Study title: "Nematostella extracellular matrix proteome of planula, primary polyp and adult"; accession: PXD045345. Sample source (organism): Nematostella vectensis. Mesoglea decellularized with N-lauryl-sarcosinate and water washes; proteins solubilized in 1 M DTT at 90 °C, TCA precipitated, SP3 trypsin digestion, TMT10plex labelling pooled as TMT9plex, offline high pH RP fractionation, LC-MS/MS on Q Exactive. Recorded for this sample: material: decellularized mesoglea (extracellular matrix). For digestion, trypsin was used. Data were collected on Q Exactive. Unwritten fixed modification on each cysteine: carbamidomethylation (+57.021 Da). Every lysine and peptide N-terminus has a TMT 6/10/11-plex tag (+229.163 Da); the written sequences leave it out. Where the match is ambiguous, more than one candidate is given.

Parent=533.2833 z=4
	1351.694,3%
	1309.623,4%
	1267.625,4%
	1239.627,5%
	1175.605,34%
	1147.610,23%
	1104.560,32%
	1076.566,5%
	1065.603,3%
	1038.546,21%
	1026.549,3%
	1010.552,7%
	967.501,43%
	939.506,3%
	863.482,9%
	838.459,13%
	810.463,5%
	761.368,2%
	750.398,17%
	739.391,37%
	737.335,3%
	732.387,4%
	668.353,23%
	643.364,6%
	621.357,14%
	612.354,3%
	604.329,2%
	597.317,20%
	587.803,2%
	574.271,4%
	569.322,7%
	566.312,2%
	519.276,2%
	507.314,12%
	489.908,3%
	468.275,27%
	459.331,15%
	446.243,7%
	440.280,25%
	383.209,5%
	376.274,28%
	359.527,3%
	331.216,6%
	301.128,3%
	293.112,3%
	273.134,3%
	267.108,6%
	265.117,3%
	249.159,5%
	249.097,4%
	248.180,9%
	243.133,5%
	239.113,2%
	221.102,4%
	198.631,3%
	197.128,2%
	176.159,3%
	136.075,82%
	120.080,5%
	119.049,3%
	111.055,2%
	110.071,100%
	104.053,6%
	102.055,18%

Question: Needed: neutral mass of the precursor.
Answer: Applying (m/z − 1.00728) × 4 yields 2129.104 Da.

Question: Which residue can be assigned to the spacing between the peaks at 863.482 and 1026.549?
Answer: gap=163.067; residue=tyrosine (Y); residue mass=163.063

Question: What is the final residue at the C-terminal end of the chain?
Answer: Lysine (K)

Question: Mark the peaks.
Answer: 102.055 [immonium E] | 104.053 [immonium M] | 110.071 [immonium H] | 136.075 [immonium Y] | 239.113 [int(HE-CO)] | 243.133 [int(IE)] | 249.097 [int(HE-H2O)] | 267.108 [int(HE)] | 273.134 [int(HY-CO)] | 301.128 [int(HY)] | 331.216 [b1] | 376.274 [y1] | 440.280 [a2] | 468.275 [b2] | 507.314 [y2] | 569.322 [a3] | 597.317 [b3] | 604.329 [y3-NH3] | 621.357 [y3] | 668.353 [b4] | 732.387 [y4-H2O] | 739.391 [b5] | 750.398 [y4] | 810.463 [a6] | 838.459 [b6] | 863.482 [y5] | 939.506 [a7] | 967.501 [b7] | 1026.549 [y6] | 1076.566 [a8] | 1104.560 [b8] | 1239.627 [a9] | 1267.625 [b9]

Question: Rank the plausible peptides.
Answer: THEAAVEHYIENMK
Chance of being right: 99%

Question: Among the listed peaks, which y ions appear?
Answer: y1, y2, y3, y4, y5 and y6.

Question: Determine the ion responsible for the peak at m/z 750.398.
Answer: m/z 750.398 corresponds to y4, i.e. the last 4 residues (ENMK), charge 1+.